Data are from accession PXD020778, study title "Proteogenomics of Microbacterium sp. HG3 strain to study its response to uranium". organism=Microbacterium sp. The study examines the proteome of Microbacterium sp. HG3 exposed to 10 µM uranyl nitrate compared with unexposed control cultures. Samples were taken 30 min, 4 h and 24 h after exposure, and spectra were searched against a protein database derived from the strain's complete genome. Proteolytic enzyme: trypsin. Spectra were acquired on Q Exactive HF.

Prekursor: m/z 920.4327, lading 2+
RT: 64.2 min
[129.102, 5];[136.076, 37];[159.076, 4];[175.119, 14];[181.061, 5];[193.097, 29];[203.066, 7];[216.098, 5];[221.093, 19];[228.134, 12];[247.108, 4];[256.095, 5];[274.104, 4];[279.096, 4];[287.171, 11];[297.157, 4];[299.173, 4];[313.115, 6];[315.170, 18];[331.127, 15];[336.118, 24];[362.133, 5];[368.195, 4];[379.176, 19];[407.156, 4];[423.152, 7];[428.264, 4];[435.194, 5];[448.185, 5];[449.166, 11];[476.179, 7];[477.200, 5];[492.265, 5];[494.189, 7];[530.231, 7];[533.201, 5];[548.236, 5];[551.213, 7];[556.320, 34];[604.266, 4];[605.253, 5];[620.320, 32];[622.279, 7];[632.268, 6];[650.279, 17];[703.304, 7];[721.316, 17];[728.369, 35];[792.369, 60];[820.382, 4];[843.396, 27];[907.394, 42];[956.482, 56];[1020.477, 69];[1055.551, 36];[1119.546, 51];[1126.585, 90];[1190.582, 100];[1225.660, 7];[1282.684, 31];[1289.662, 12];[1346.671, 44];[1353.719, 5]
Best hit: GYDSAGVAVIDGDGALGM[Oxidation]R
Match confidence: very strong, 99%
Could also be: nothing close
Elemental formula: C76H122N22O29S | Calculated monoisotopic mass: 1838.8469 Da | Bond coverage: 14 of 18 | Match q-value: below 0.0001 | Protein: Glutamine--fructose-6-phosphate transaminase (Isomerizing) (glmS, A0ACD4B807) | Position in protein: 28-46 | Precursor neutral mass: 1838.851 Da
Assignments: y12 (1190.582), y12-CH4SO (1126.585), y10 (1020.477), y8 (792.369), y10-CH4SO (956.482), y11 (1119.546), y14 (1346.671), y9 (907.394), imm(Y) (136.076), y11-CH4SO (1055.551), y8-CH4SO (728.369), y6-CH4SO (556.320), y6 (620.320), y14-CH4SO (1282.684), a2 (193.097), y9-CH4SO (843.396), b3 (336.118), b2 (221.093), y3 (379.176), b7 (650.279), b8 (721.316), DSAG internal (331.127), y1 (175.119), AGV internal (228.134), y13 (1289.662), DS internal (203.066), y13-CH4SO (1225.660), b8-H2O (703.304), b5-H2O (476.179), b5 (494.189), b6 (551.213), b4 (423.152), b7-H2O (632.268), y4 (492.265), DSA-H2O internal (256.095), SAG internal (216.098), b6-H2O (533.201), y15-CH4SO (1353.719), YD internal (279.096), SA internal (159.076), AGVA internal (299.173), b9 (820.382), y4-CH4SO (428.264), DSA internal (274.104)